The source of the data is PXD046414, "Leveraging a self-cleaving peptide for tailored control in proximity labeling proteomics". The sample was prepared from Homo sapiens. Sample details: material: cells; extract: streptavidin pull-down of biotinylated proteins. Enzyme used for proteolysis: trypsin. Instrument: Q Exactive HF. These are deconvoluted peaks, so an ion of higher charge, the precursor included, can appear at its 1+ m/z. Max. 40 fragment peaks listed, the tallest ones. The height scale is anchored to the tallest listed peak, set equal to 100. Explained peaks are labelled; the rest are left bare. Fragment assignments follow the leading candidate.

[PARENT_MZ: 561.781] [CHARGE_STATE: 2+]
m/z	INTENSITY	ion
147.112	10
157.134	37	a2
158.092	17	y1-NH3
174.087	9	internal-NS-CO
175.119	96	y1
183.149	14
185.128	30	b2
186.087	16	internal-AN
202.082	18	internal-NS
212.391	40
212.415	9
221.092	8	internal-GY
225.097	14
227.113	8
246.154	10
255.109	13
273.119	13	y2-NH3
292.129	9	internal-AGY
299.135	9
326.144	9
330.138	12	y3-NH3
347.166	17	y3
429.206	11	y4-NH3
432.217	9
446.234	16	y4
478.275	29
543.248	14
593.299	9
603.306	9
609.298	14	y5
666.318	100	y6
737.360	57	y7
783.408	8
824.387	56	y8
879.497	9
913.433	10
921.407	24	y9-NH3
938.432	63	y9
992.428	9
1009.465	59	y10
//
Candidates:
- IANSAGYVGDR	very high
Modifications: none
Formula: C47H75N15O17
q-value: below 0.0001
Precursor neutral mass: 1121.547 Da